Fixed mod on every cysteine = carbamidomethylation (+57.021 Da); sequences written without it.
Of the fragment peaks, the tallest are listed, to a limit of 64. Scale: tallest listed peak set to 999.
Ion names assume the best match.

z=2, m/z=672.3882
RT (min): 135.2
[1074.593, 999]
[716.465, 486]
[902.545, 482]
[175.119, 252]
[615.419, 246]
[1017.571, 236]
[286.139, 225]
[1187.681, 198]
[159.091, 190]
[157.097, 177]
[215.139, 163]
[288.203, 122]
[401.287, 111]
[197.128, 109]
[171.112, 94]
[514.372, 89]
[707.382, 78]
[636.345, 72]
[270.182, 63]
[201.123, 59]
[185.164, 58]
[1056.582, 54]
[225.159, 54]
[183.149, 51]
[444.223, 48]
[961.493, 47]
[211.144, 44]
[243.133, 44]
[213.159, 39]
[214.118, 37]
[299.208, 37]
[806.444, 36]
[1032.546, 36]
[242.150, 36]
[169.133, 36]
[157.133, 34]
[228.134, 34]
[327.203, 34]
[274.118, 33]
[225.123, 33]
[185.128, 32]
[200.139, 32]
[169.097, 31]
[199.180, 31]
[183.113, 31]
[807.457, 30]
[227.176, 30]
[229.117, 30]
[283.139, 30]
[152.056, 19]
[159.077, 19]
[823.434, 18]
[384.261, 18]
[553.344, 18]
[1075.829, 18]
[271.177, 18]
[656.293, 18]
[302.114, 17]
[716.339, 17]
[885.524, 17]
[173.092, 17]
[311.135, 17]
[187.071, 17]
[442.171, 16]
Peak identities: 175.119 is y1; 288.203 is y2; 401.287 is y3; 514.372 is y4; 615.419 is y5; 716.465 is y6; 902.545 is y7; 1017.571 is y8; 1074.593 is y9; 1187.681 is y10; 157.097 is b2; 270.182 is b3; 327.203 is b4; 1056.582 is b10; 271.177 is y2-17; 384.261 is y3-17; 885.524 is y7-17; 299.208 is a4; 171.112 is int IG; 185.164 is int VI-28; 197.128 is int TL-18; 199.180 is int LL-28; 213.159 is int VI; 215.139 is int TL; 227.176 is int LL; 274.118 is int DW-28; 286.139 is int IGD; 302.114 is int DW; 159.091 is immonium W
Sequences that fit:
#1 GVIGDWTTLLLR [confident, 99%]
Modified residues: none; Chemical formula: C62H102N16O17; Precursor mass error: +0.7 ppm; Matched intensity: 80%; Bonds covered: 10 of 11; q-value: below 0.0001; Protein match: Ribosomal protein L11 methyltransferase (prmA, Q5LNT3); Position in protein: 276-287; Measured neutral mass: 1342.762 Da; Order taken from the database: G1-V2

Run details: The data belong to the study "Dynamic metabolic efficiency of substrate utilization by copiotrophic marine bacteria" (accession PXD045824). Species in the dataset: Alteromonas macleodii and Ruegeria pomeroyi DSS-3. The sample: strain: DSS-3; material: cells; medium: glucose + acetate. Protease used: trypsin. The instrument used was Orbitrap Fusion.